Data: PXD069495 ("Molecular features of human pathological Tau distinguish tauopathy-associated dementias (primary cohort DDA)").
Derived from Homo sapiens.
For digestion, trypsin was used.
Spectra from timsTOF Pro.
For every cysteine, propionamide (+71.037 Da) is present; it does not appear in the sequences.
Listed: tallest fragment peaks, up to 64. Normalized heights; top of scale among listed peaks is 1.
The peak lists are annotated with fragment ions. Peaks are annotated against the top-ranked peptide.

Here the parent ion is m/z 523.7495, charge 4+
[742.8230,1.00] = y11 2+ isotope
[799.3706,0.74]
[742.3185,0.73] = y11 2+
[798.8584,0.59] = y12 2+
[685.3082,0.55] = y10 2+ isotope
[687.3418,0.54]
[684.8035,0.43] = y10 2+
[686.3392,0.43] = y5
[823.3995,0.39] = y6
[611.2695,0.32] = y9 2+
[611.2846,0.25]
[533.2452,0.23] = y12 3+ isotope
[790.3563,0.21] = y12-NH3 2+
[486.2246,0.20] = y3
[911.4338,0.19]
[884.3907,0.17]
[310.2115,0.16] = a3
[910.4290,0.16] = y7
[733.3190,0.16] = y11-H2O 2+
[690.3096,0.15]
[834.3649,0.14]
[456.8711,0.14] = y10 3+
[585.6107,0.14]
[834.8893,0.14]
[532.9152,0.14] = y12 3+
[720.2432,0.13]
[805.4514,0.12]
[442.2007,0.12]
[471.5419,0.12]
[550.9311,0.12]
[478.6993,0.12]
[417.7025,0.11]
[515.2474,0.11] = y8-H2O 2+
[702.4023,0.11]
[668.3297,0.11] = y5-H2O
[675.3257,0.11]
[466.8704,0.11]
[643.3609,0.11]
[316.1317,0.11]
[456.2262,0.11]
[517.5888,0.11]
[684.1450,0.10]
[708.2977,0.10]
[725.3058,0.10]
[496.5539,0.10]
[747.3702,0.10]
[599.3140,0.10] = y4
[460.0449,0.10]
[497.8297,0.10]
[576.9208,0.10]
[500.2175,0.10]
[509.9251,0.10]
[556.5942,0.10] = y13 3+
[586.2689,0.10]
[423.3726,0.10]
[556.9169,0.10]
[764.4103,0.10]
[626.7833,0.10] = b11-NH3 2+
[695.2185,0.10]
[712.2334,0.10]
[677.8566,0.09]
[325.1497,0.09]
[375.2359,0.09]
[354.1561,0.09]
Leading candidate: [Gln->pyro-Glu]-QIISALDFCHSHSICHR (confidence 0.99)
PTMs: cyclisation to pyroglutamate on the N-terminus
Chemical formula: C90H138N28O26S2
Precursor mass error: -4.3 ppm
Share of listed intensity explained: 51%
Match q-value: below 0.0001
Residues whose order the peaks leave open: Q1-S4, C9-H10, C15-R17